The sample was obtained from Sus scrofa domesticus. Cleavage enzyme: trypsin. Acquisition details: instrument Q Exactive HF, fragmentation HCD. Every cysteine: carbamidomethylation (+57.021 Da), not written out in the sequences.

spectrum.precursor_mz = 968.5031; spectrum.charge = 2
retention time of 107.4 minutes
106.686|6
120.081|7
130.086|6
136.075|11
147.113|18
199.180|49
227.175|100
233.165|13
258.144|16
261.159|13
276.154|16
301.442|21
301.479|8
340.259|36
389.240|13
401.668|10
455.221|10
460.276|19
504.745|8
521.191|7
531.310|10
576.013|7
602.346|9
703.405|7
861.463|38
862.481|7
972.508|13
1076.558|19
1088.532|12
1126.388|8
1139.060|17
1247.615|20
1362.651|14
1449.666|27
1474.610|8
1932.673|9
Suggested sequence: LLLFSDGNSQGTTAAAIEK
Conf.: 99%
Chemical formula: C84H138N22O30 | Monoisotopic mass: 1934.9949 Da | Precursor mass error: -1.7 ppm | Explained intensity: 76% | Bonds covered: 14 of 18 | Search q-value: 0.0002 | Precursor neutral mass: 1934.992 Da | Stretches of unproven order: G7-N8, S9-Q10, G11-T12
Peak labels:
ion	m/z
y1	147.113
y2	276.154
y3	389.240
y4	460.276
y5	531.310
y6	602.346
y7	703.405
y9	861.463
y11	1076.558
y13	1247.615
y14	1362.651
y15	1449.666
b2	227.175
b3	340.259
y1-NH3	130.086
y2-H2O	258.144
y10-NH3	972.508
a2	199.180
internal LF-CO	233.165
internal LF	261.159
immonium F	120.081